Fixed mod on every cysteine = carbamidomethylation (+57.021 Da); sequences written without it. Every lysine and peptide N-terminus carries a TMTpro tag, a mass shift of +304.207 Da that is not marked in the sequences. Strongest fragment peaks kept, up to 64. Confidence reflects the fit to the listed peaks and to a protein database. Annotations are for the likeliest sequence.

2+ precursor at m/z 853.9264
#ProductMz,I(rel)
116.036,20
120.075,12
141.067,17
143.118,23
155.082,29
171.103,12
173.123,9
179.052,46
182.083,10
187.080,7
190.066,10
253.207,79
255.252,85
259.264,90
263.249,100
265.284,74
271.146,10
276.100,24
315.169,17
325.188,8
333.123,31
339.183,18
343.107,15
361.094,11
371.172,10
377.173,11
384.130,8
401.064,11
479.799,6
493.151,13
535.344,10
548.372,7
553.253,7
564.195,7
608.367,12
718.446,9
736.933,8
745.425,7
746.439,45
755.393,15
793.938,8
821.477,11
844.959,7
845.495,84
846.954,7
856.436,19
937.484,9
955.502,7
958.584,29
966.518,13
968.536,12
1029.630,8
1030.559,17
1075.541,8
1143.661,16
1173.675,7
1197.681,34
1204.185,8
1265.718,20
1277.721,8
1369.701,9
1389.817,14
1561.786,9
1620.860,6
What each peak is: {"179.05": "y1", "276.10": "y2", "333.12": "y3", "493.15": "y4", "564.20": "y5", "746.44": "b5", "845.50": "b6", "958.58": "b7", "1029.63": "b8", "1143.66": "b9", "1197.68": "b10-17"}
First choice: DVGGIVLANACGPC (confidence 0.99)
Mods: only the fixed ones
Molecular formula: C65[13C]7H120N18[15N]2O23S2
Mass error: -4.1 ppm
Share of listed intensity explained: 26%
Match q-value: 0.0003
Protein: Aconitate hydratase, mitochondrial (Aco2, A0A8C2QP39)
Position in protein: 446-459
Observed mass: 1705.838 Da
Specificity: one end was not made by the enzyme

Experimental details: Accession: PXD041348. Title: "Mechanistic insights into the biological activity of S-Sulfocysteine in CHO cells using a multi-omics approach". Sampled organism(s): Cricetulus griseus. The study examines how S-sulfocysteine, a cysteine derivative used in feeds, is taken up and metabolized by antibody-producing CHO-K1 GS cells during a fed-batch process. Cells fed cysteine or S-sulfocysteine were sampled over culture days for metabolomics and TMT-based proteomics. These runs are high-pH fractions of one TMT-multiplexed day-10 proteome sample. Sample details: run type: fraction series; strain: CHO-K1 GS; material: cells; extract: tryptic peptides, high pH reversed-phase fraction; fraction: fraction 2. Enzyme: trypsin. Acquisition instrument: timsTOF Pro.